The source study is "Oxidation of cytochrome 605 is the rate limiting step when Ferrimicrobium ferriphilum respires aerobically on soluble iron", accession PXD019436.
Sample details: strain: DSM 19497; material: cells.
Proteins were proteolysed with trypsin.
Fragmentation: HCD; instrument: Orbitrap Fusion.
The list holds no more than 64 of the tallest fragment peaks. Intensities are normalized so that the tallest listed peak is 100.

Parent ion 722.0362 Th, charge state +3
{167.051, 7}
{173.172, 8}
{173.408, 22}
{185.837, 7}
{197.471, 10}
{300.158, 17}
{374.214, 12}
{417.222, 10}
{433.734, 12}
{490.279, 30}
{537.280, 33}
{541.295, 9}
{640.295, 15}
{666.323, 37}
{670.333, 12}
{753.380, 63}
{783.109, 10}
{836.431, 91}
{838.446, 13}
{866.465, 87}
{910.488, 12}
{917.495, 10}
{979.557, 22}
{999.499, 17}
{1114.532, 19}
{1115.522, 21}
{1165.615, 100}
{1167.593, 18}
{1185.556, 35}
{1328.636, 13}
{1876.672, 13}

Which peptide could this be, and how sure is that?
LPVDAEQILADYLGEYAQR
Reliability: 0.98

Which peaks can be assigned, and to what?
int. LAD (300.158), y3 (374.214), y4 (537.280), int. PVDAEQ (640.295), y5 (666.323), b7 (753.380), y7 (836.431), b8 (866.465), b9 (979.557), y8 (999.499), y9 (1114.532), b11 (1165.615), y10 (1185.556)

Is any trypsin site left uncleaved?
No missed sites.

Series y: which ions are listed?
y3, y4, y5, y7, y8, y9 and y10.